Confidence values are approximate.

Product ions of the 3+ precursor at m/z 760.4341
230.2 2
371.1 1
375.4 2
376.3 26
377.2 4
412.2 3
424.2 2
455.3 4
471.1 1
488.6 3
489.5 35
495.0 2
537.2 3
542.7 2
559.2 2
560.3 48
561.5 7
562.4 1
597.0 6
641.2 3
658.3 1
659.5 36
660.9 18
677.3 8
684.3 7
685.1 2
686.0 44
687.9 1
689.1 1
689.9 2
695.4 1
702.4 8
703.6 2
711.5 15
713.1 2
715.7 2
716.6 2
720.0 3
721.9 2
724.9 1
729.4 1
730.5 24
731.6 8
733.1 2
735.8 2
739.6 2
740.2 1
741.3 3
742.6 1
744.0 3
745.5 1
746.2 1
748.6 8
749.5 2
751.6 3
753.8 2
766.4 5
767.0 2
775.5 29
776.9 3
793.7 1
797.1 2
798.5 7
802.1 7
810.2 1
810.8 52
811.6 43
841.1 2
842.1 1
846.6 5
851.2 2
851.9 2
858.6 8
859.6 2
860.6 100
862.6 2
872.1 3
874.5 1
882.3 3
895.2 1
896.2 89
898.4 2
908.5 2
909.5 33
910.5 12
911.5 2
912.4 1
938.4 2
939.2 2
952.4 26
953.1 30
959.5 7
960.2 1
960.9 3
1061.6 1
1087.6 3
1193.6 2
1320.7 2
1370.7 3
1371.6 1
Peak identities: 376.3 y1, 377.2 y1 M+1, 455.3 b7^2, 489.5 y2, 537.2 b3, 560.3 y3, 561.5 y3 M+1, 597.0 b10^2, 659.5 y4, 660.9 b11^2, 677.3 y11-NH3^2 or y11-H2O^2, 684.3 b4, 685.1 b4 M+1, 686.0 y11^2, 702.4 b12-H2O^2, 711.5 b12^2, 730.5 y5, 731.6 y5 M+1, 741.3 b5, 766.4 b13-H2O^2, 775.5 b13^2, 798.5 y14^2, 810.8 b14^2, 858.6 y6, 859.6 y6 M+1, 860.6 b15^2, 872.1 y15^2, 896.2 b16^2, 909.5 b7, 910.5 b7 M+1, 952.4 b17^2, 959.5 y7, 1087.6 y8, 1320.7 b11, 1370.7 y11, 1371.6 y11 M+1
Best candidate: [TMT6plex]-GHLFGPAPGEQTQAVAIK[TMT6plex] [0.99]
Modifications: a TMT 6/10/11-plex tag on the N-terminus and a TMT 6/10/11-plex tag on K18
Elemental formula: C98[13C]8H169N25[15N]2O28
Monoisotopic mass: 2278.2839 Da
Cleavages seen: 12 of 17
Protein's organism: Homo sapiens
Order not shown by the fragments: G1-L3, P6-A7, P8-E10

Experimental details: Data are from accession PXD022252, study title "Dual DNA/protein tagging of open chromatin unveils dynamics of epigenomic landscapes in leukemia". The sample was sourced from Homo sapiens. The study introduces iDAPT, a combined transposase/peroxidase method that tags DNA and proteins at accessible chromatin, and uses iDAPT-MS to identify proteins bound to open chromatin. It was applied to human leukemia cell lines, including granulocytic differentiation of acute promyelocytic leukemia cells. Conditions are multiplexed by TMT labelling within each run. Recorded for this sample: material: nuclear lysate; extract: streptavidin enrichment of biotin-tagged chromatin proteins. The digest was prepared with trypsin. Mass spectrometer LTQ Orbitrap, fragmentation CID. Fragments were measured at unit resolution, so match them within 0.5 m/z.